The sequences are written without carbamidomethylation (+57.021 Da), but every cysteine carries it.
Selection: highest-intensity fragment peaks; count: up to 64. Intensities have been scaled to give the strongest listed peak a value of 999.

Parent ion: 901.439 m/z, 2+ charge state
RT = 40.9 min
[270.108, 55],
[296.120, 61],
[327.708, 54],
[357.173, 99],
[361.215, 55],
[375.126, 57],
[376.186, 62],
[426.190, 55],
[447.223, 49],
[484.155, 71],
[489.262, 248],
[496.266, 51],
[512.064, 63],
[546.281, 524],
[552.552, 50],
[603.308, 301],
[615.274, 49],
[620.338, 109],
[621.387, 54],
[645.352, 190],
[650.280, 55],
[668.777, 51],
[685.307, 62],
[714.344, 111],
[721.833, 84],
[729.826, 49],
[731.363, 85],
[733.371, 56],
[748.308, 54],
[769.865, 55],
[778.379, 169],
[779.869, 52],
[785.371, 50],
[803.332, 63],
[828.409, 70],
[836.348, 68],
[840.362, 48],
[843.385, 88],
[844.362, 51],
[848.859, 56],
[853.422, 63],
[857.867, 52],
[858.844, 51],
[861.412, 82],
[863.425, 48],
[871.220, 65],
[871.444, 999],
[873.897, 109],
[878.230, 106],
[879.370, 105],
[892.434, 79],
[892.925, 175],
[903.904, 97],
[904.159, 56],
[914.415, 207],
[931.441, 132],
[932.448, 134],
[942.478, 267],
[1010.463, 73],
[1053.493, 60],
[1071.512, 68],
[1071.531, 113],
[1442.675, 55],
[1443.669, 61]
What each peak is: y3 376.186, y5 546.281, y6 645.352, y8 871.444, y9 942.478, y10 1071.531, y13 1442.675, y13(2+) 721.833, y14(2+) 778.379, b4 489.262, b5 603.308, b6 731.363, b8 931.441, y8-H2O 853.422, y10-H2O 1053.493, y14-NH3(2+) 769.865, b6-NH3 714.344, b7-NH3 843.385, b8-NH3 914.415, precursor-H2O(2+) 892.434, precursor-NH3(2+) 892.925, int. LEN 357.173, b8 13C 932.448, y13 13C 1443.669
Leading candidate: FVLENQEAPEVGLDNK (99%)
Elemental formula: C79H124N20O28; Calculated monoisotopic mass: 1800.8894 Da; Intensity explained: 63%; Cleavages seen: 10 of 15; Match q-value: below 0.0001; Residues the ladder does not order: F1-V2, P9-E10, G12-L13, D14-K16

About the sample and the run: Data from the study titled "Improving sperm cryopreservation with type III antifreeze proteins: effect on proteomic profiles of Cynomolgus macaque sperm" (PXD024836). The peptides result from digestion with trypsin. Spectrometer: timsTOF Pro.